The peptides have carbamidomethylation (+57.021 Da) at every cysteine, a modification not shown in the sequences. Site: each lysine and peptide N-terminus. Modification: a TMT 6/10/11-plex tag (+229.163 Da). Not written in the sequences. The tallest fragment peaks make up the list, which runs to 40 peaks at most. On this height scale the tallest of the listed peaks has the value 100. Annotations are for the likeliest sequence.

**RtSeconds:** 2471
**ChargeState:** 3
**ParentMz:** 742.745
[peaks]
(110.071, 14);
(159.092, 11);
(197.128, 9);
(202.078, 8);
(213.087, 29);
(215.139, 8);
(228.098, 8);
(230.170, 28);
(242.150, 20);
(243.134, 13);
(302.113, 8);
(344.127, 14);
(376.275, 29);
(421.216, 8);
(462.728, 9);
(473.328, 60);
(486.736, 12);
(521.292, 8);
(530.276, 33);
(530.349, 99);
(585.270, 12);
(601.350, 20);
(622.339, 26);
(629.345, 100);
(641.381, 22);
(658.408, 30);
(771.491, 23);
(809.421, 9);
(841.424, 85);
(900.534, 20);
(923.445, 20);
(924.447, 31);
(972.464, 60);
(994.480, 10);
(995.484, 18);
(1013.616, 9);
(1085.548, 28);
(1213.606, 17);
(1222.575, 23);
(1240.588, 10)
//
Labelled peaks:
- VP internal, 197.128
- PD internal, 213.087
- IE-CO internal, 215.139
- tag ion, 230.170
- LQ internal, 242.150
- IE internal, 243.134
- PDM internal, 344.127
- y1, 376.275
- y2, 473.328
- b3, 530.276
- y3, 530.349
- PDMLQ internal, 585.270
- a4, 601.350
- b4, 629.345
- y4-NH3, 641.381
- y4, 658.408
- y5, 771.491
- b6, 841.424
- y6, 900.534
- b7, 972.464
- y7, 1013.616
- b8, 1085.548
- b9, 1213.606
Top candidate: DANVPDMLQIELQGPK, almost certain, 99%
Mods: only the fixed ones | Elemental formula: C92[13C]8H166N22[15N]2O30S | Calculated monoisotopic mass: 2225.2131 Da | Intensity explained: 77% | Cleavages seen: 12 of 15 | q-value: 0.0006 | Precursor neutral mass: 2225.213 Da

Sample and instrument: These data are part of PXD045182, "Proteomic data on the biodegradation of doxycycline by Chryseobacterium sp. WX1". Sample organism: Chryseobacterium sp. P567. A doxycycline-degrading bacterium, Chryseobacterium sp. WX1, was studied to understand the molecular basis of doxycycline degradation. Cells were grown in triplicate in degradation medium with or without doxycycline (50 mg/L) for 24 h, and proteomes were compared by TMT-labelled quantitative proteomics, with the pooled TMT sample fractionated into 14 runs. Conditions of this sample: strain: WX1; material: cells; time: 24 h; medium: doxycycline degradation medium. The digesting enzyme was trypsin. Peptides were fragmented with HCD and the spectra were recorded on Orbitrap Exploris 480.